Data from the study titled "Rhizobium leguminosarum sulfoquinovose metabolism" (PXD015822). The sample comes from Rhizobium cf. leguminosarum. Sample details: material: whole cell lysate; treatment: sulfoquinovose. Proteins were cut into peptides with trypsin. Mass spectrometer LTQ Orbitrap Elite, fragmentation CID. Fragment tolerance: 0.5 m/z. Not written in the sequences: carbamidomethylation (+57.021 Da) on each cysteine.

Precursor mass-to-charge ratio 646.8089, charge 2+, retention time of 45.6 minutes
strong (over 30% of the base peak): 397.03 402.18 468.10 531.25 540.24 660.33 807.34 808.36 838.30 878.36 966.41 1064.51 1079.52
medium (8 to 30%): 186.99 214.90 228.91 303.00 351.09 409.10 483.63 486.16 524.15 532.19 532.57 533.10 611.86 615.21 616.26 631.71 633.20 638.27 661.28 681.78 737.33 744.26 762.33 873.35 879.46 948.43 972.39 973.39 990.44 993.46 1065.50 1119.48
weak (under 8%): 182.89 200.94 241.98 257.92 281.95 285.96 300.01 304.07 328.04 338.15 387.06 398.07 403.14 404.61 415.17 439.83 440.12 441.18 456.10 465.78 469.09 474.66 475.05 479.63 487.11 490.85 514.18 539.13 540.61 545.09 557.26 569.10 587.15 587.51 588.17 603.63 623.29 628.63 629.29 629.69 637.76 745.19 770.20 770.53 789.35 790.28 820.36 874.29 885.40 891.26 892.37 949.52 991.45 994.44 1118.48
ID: EVADAFEEVQR, probability 0.99
Chemical formula: C55H85N15O21 | Calculated monoisotopic mass: 1291.6044 Da | Error: -0.9 ppm | Share of listed intensity explained: 58% | Order not fixed by the main ion series: E1-V2
Marked peaks:
y2 303.00
y3 402.18
y4 531.25
y5 660.33
y6 807.34
y7 878.36
y8 993.46
y9 1064.51
b4 415.17
b5 486.16
b6 633.20
b7 762.33
b8 891.26
b9 990.44
b10 1118.48
y4-NH3 514.18
y6-H2O 789.35
b4-H2O 397.03
b5-H2O 468.10
b6-H2O 615.21
b7-H2O 744.26
b8-H2O 873.35
b9-H2O 972.39
a4 387.06
b4-H2O iso1 398.07
y3 iso1 403.14
b5-H2O iso1 469.09
b5 iso1 487.11
y4 iso1 532.19
b6-H2O iso1 616.26
y5 iso1 661.28
b7-H2O iso1 745.19
y6 iso1 808.36
b8-H2O iso1 874.29
y7 iso1 879.46
b8 iso1 892.37
b9-H2O iso1 973.39
b9 iso1 991.45
y8 iso1 994.44
y9 iso1 1065.50